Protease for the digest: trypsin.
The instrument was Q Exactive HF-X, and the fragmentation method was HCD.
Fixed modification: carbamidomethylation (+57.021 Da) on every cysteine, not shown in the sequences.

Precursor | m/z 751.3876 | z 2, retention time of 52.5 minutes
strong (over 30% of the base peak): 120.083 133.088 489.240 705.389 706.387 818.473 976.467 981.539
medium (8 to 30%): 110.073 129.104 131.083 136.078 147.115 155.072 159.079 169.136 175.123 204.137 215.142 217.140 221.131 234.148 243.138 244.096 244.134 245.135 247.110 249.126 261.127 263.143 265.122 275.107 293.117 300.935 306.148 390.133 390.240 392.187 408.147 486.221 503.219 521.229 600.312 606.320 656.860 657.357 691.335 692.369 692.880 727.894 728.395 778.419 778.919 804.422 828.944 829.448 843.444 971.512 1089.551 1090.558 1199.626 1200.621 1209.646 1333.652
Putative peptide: EYDLYIVTN[+0.9840]GVSK
Assignment confidence: confident
Mods: deamidation on N9
Elemental formula: C68H104N14O24
Monoisotopic mass: 1500.7348 Da
Error: +17.2 ppm
Bonds covered: 9 of 12
Organism: Carnobacterium maltaromaticum
Neutral mass: 1500.761 Da
Residues the ladder does not order: E1-Y2, T8-N9, G10-V11
Marked peaks: 147.115 y1, 234.148 y2, 390.240 y4, 606.320 y6, 705.389 y7, 818.473 y8, 981.539 y9, 1209.646 y11, 293.117 b2, 408.147 b3, 521.229 b4, 129.104 y1-H2O, 275.107 b2-H2O, 390.133 b3-H2O, 503.219 b4-H2O, 265.122 a2, 244.134 int. GVS, 392.187 int. YDL, 136.078 immonium Y